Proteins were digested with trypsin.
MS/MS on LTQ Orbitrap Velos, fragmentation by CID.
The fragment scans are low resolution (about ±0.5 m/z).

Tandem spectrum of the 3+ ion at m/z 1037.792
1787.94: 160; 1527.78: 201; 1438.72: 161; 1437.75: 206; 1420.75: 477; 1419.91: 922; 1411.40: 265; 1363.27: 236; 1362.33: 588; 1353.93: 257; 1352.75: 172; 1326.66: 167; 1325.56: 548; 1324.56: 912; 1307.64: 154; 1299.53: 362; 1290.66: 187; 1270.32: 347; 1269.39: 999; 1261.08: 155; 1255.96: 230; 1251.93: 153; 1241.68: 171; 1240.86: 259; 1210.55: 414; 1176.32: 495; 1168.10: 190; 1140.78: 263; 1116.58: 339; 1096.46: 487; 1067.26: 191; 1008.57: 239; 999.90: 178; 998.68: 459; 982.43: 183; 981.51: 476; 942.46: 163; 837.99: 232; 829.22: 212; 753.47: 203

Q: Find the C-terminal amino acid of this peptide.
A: Lysine (K)

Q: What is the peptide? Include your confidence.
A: SWDWGEAFHPSNLFINNDNNSEEFNK - 99%

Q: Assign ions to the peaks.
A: 753.47 (y(6)); 981.51 (y(8)); 1096.46 (y(9)); 1210.55 (y(10)); 1324.56 (y(11)); 1437.75 (y(12)); 998.68 (y(17)^2+); 1067.26 (y(18)^2+); 1140.78 (y(19)^2+); 1176.32 (y(20)^2+); 1240.86 (y(21)^2+); 1269.39 (y(22)^2+); 1362.33 (y(23)^2+); 1419.91 (y(24)^2+); 1116.58 (b(9)); 1527.78 (b(13)); 837.99 (b(14)^2+); 1787.94 (b(15)); 1008.57 (b(17)^2+); 1352.75 (b(23)^2+); 1307.64 (y(11)-NH3); 829.22 (b(14)-H2O^2+); 942.46 (b(16)-H2O^2+); 982.43 (y(8) isotope); 1325.56 (y(11) isotope); 1438.72 (y(12) isotope)

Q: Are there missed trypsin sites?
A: None.